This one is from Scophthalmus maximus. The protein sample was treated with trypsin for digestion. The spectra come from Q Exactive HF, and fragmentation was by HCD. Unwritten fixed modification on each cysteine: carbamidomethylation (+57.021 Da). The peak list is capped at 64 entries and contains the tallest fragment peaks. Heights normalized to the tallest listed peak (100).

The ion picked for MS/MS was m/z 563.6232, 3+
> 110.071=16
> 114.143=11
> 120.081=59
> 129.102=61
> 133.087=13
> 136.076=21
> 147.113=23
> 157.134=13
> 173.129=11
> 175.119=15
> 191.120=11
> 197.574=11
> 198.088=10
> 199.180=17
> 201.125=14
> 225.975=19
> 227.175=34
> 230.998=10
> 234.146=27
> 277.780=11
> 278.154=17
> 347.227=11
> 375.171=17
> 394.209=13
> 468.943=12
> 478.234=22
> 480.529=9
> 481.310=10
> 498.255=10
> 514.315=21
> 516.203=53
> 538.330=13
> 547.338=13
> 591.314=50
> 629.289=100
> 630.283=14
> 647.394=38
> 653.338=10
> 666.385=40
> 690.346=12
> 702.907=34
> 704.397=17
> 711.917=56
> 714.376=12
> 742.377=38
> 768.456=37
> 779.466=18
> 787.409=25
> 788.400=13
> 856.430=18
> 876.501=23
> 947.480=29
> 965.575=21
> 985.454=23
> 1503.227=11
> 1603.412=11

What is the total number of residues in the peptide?
A total of 14 residues.

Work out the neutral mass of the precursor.
Multiplying (m/z − 1.00728) by 3 gives a neutral mass of 1687.848 Da.

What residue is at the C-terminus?
Lysine, written K.

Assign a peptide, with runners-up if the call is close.
REDDLLNELLAEMK (99%)

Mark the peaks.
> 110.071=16 ?
> 114.143=11 ?
> 120.081=59 ?
> 129.102=61 y1-H2O
> 133.087=13 ?
> 136.076=21 ?
> 147.113=23 y1
> 157.134=13 ?
> 173.129=11 ?
> 175.119=15 ?
> 191.120=11 ?
> 197.574=11 ?
> 198.088=10 ?
> 199.180=17 ?
> 201.125=14 ?
> 225.975=19 ?
> 227.175=34 ?
> 230.998=10 ?
> 234.146=27 ?
> 277.780=11 ?
> 278.154=17 y2
> 347.227=11 ?
> 375.171=17 ?
> 394.209=13 ?
> 468.943=12 ?
> 478.234=22 y4
> 480.529=9 ?
> 481.310=10 ?
> 498.255=10 ?
> 514.315=21 ?
> 516.203=53 b4
> 538.330=13 ?
> 547.338=13 ?
> 591.314=50 y5
> 629.289=100 b5
> 630.283=14 ?
> 647.394=38 ?
> 653.338=10 ?
> 666.385=40 ?
> 690.346=12 ?
> 702.907=34 ?
> 704.397=17 y6
> 711.917=56 ?
> 714.376=12 a6
> 742.377=38 b6
> 768.456=37 ?
> 779.466=18 ?
> 787.409=25 ?
> 788.400=13 ?
> 856.430=18 b7
> 876.501=23 ?
> 947.480=29 y8
> 965.575=21 ?
> 985.454=23 b8
> 1503.227=11 ?
> 1603.412=11 ?